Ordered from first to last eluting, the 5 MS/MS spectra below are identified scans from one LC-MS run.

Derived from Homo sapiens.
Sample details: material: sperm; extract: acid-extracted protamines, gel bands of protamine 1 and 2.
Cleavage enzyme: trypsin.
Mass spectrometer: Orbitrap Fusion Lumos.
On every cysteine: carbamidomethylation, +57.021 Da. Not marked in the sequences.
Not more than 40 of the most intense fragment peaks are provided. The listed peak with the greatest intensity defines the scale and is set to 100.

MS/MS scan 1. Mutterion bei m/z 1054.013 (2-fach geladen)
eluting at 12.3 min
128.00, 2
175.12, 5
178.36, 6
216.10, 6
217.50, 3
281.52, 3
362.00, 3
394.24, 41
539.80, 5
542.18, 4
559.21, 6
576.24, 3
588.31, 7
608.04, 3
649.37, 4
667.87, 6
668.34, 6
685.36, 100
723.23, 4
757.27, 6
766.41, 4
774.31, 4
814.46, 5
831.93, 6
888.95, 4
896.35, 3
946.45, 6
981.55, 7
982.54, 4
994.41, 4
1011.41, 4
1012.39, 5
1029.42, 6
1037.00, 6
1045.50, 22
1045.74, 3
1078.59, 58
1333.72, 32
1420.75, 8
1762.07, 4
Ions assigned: 175.12 is y_1 +R | 588.31 is y_5 | 685.36 is y_6 +P | 981.55 is y_9 +PAK | 1078.59 is y_10 +P | 539.80 is y_10++ | 1333.72 is y_13 +PSA | 1420.75 is y_14 +S | 831.93 is y_16++ +NQ | 888.95 is y_17++ +N | 946.45 is y_18++ +N[Deamidated] | 216.10 is b_2 +NT | 559.21 is b_5 +N[Deamidated]NN | 774.31 is b_7 +QS | 1029.42 is b_10 +PSA | 668.34 is y_6-NH3 | 542.18 is b_5-NH3 | 757.27 is b_7-NH3 | 1011.41 is b_10-H2O | 1012.39 is b_10-NH3 | 1045.50 is precursor-NH3++ | 394.24 is internal PPAK
Possible sequences: {"NTN[Deamidated]NNQSPSAPPAKPPSTQR": "high", "NTNN[Deamidated]NQSPSAPPAKPPSTQR": "very low"}
Elemental formula: C86H139N29O33 | Theoretical neutral mass: 2106.0090 Da | Intensity explained: 83% | Bond coverage: 11 of 19 | Source protein: A-kinase anchor protein 4 (AKAP4, Q5JQC9) | Neutral mass: 2106.011 Da

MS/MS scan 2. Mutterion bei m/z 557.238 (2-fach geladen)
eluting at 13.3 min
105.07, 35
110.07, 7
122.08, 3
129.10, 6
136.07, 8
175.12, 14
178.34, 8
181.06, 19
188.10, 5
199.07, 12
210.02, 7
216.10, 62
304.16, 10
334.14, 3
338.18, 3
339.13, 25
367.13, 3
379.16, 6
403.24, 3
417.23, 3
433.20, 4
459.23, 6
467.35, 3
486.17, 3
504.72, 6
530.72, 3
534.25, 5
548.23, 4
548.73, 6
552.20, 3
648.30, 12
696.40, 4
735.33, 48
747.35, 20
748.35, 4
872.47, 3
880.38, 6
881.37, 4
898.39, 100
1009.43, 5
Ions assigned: 175.12 is y_1 +R | 304.16 is y_2 +E | 433.20 is y_3 +E | 534.25 is y_4 +T | 648.30 is y_5 +N | 735.33 is y_6 +S | 898.39 is y_7 +Y | 216.10 is b_2 +SQ | 379.16 is b_3 +Y | 880.38 is y_7-H2O | 881.37 is y_7-NH3 | 1009.43 is y_8-NH3 | 504.72 is y_8-H2O++ | 199.07 is b_2-NH3 | 188.10 is a_2 | 548.73 is precursor-NH3++ | 136.07 is imm. Y
Possible sequences: {"SQYSNTEER": "high"}
Elemental formula: C44H68N14O20 | Theoretical neutral mass: 1112.4734 Da | Intensity explained: 64% | Bond coverage: 7 of 8 | Source protein: Semenogelin-1 (SEMG1, P04279) | Neutral mass: 1112.461 Da

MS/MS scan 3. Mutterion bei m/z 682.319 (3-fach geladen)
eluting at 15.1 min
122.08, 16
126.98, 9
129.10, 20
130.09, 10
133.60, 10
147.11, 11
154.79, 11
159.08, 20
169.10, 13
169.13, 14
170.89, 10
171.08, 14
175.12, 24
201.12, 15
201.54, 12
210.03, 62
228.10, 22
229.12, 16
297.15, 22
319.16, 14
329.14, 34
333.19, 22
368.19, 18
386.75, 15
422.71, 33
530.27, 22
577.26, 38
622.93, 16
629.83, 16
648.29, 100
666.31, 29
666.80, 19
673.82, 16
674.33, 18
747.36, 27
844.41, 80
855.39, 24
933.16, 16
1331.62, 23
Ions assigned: 175.12 is y_1 +R | 333.19 is y_3 +AS | 577.26 is y_5 +ED | 648.29 is y_6 +A | 747.36 is y_7 +V | 844.41 is y_8 +P | 422.71 is y_8++ | 1331.62 is y_13 | 666.31 is y_13++ | 159.08 is b_2 +SA | 228.10 is b_3-H2O | 329.14 is b_4-H2O | 169.10 is internal PA | 297.15 is internal PAQ | 368.19 is internal PAQA
Possible sequences: {"SASTPAQAPTSDSPVAEDASR": "high"}
Elemental formula: C82H133N25O36 | Theoretical neutral mass: 2043.9345 Da | Intensity explained: 55% | Bond coverage: 8 of 20 | Source protein: FAD-linked sulfhydryl oxidase ALR (GFER, P55789) | Neutral mass: 2043.935 Da

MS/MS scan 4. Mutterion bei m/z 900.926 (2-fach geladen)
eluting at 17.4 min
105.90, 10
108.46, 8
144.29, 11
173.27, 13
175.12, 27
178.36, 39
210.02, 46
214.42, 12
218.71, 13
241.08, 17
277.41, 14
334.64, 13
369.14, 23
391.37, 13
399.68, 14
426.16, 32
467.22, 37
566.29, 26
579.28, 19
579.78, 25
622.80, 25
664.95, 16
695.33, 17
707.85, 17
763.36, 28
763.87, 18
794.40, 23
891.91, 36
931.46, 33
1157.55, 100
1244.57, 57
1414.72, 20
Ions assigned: 175.12 is y_1 +R | 467.22 is y_3 +YE | 566.29 is y_4 +V | 695.33 is y_5 +E | 794.40 is y_6 +V | 931.46 is y_7 +H | 1157.55 is y_9 +PE | 579.28 is y_9++ | 1244.57 is y_10 +S | 622.80 is y_10++ | 1414.72 is y_12 +GL | 707.85 is y_12++ | 763.36 is y_13-NH3++ | 241.08 is b_2-H2O | 369.14 is b_3-H2O | 426.16 is b_4-H2O | 891.91 is precursor-H2O++
Possible sequences: {"EEQGLSPEHVEVYER": "very high"}
Elemental formula: C77H117N21O29 | Theoretical neutral mass: 1799.8326 Da | Intensity explained: 67% | Bond coverage: 9 of 14 | Source protein: Protamine-2 (PRM2, P04554) | Neutral mass: 1799.837 Da

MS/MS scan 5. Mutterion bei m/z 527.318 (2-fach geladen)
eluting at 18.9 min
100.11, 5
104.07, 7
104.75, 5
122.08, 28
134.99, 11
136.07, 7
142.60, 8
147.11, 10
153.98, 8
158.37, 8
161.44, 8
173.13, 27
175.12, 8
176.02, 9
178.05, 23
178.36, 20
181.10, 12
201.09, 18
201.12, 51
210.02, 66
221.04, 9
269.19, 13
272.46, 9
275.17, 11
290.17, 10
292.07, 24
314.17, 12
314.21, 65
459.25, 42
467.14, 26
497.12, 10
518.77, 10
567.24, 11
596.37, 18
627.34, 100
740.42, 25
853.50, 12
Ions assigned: 147.11 is y_1 +K | 275.17 is y_2 +Q | 459.25 is y_4 +PS | 627.34 is y_6 +PA | 314.17 is y_6++ | 740.42 is y_7 +L | 853.50 is y_8 +L | 201.12 is b_2 +SL | 314.21 is b_3 +L | 173.13 is a_2
Possible sequences: {"SLLLPAPSQK": "very high"}
Elemental formula: C48H84N12O14 | Theoretical neutral mass: 1052.6230 Da | Intensity explained: 48% | Bond coverage: 6 of 9 | Source protein: Golgi-associated RAB2 interactor protein 5B (GARIN5B, Q8N5Q1) | Neutral mass: 1052.621 Da